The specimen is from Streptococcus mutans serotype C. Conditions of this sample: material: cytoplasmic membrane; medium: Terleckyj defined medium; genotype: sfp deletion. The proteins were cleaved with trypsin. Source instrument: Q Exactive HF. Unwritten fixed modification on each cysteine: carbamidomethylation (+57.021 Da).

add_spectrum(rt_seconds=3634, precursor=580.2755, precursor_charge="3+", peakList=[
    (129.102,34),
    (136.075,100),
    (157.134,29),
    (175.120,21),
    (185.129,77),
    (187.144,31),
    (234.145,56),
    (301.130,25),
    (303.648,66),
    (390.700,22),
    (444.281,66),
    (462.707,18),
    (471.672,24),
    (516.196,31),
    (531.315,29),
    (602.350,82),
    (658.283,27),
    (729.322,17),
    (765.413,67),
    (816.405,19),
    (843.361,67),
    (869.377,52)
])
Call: HYEIDANMYASPLSK
Conf.: 0.99
PTMs: none
Elemental formula: C77H115N19O25S
Monoisotopic mass: 1737.8032 Da
Precursor error: +0.8 ppm
Precursor neutral mass: 1737.805 Da
Order not fixed by the main ion series: H1-Y2, E3-D5, P12-L13, S14-K15
Identified fragments:
129.102	y1-18
136.075	imm. Y
234.145	y2
301.130	b2
444.281	y4
531.315	y5
602.350	y6
658.283	b5
729.322	b6
765.413	y7
843.361	b7